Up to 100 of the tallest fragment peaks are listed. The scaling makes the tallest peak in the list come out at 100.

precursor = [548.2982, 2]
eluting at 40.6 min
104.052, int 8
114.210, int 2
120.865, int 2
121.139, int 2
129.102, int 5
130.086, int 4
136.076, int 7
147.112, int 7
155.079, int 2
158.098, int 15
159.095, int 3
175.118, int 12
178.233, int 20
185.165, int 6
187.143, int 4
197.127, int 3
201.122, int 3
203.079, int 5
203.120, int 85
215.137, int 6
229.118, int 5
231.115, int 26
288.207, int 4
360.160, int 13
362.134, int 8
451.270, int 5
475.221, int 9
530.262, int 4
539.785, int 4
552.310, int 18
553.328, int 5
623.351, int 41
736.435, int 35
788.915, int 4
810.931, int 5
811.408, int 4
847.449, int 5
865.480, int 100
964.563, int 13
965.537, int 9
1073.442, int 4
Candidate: MVEIATYIR
Confidence in the match: more likely than not, 65%
Also possible: MVELATYIR (less likely, 30%)
These differ only by I and L, which have the same mass.
Peak assignments (best match):
- 104.05: immonium M
- 136.08: immonium Y
- 175.12: y(1)
- 201.12: internal VE-CO
- 203.12: a(2)
- 229.12: internal VE
- 231.12: b(2)
- 288.21: y(2)
- 360.16: b(3)
- 451.27: y(3)
- 539.79: prec-NH3 2+
- 552.31: y(4)
- 623.35: y(5)
- 736.44: y(6)
- 865.48: y(7)
- 964.56: y(8)

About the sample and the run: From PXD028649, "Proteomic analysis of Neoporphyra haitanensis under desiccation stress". The sample was sourced from Pyropia haitanensis. Protease: trypsin. MS2 spectra: HCD, acquired on Orbitrap Fusion Lumos.